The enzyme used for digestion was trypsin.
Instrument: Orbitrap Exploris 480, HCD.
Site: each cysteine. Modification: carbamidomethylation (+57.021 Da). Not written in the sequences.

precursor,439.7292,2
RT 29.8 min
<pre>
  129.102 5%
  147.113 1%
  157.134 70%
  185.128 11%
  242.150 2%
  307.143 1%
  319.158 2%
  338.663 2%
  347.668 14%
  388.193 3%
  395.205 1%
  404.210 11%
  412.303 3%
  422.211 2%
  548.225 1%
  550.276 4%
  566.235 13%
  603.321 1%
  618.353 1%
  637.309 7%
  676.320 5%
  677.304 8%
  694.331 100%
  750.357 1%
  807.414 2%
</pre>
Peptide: AIGSSRCK
Posterior probability: 0.99
Modified residues: only the fixed ones
Formula: C34H63N13O12S
Theoretical neutral mass: 877.4440 Da
Precursor mass error: -0.2 ppm
Matched intensity: 92%
Bonds covered: 6 of 7
Neutral mass: 877.444 Da
Termini: one end was not made by the enzyme
Order not fixed by the main ion series: S5-R6
Fragment assignments:
| m/z | ion |
|---|---|
| 694.33 | y6 |
| 157.13 | a2 |
| 347.67 | y6²⁺ |
| 185.13 | b2 |
| 404.21 | y7²⁺ |
| 677.30 | y6-NH3 |
| 637.31 | y5 |
| 676.32 | y6-H2O |
| 129.10 | y1-H2O |
| 550.28 | y4 |
| 388.19 | GSSR internal |
| 807.41 | y7 |
| 319.16 | y5²⁺ |
| 338.66 | y6-H2O²⁺ |
| 242.15 | b3 |
| 147.11 | y1 |
| 307.14 | y2 |
| 395.21 | y7-H2O²⁺ |